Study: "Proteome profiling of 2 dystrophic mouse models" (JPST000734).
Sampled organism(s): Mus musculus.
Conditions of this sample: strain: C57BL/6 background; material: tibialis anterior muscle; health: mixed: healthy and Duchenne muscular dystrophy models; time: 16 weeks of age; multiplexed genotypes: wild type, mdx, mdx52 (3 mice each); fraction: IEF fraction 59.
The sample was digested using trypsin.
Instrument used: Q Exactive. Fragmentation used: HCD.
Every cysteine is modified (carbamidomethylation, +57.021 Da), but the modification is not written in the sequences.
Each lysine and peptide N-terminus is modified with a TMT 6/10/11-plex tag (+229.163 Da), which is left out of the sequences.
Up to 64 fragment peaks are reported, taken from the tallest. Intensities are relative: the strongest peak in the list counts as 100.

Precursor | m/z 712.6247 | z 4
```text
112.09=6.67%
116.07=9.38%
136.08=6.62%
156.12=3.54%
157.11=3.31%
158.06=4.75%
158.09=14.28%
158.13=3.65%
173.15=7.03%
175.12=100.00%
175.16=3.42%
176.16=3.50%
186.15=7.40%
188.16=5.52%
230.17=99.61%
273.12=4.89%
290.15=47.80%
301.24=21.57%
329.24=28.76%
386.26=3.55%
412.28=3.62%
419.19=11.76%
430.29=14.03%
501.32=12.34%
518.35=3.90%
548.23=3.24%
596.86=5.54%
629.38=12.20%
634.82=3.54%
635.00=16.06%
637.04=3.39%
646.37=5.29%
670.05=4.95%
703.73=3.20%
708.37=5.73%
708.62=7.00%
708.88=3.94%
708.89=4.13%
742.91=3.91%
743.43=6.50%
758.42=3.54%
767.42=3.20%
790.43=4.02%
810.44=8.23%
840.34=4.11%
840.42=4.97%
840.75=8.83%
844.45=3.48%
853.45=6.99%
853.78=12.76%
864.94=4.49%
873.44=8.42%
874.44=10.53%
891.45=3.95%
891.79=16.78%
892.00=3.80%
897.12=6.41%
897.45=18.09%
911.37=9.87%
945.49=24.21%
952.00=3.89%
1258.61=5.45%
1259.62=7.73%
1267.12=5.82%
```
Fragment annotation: 175.12 y1 +R, 290.15 y2 +D, 419.19 y3 +E, 548.23 y4 +E, 840.34 y6 +EY, 911.37 y7 +A, 634.82 y8++ +K, 952.00 y11++ +KNY, 635.00 y11+++, 840.42 y17+++, 329.24 b1 +V, 430.29 b2 +T, 501.32 b3 +A, 629.38 b4 +Q, 743.43 b5 +N, 945.49 b7 +SD, 708.89 b9++ +KN, 790.43 b10++ +Y, 646.37 b11+++ +K, 670.05 b12+++ +A, 767.42 b14+++ +EY, 810.44 b15+++ +E, 853.45 b16+++ +E, 891.79 b17+++ +D, 157.11 y1-H2O, 158.09 y1-NH3, 273.12 y2-NH3, 412.28 b2-H2O, 301.24 a1, 708.37 prec-NH3++++, 112.09 immonium R-NH3, 136.08 immonium Y, 230.17 intact tag, 708.62 prec-NH3++++ isotope, 840.75 y17+++ isotope, 853.78 b16+++ isotope
Rank 1: VTAQNSDKNYKAEYEEDR - 0.99
Modifications: only the fixed ones | Mass error: +1.5 ppm | Intensity explained: 78% | Bond coverage: 14 of 17 | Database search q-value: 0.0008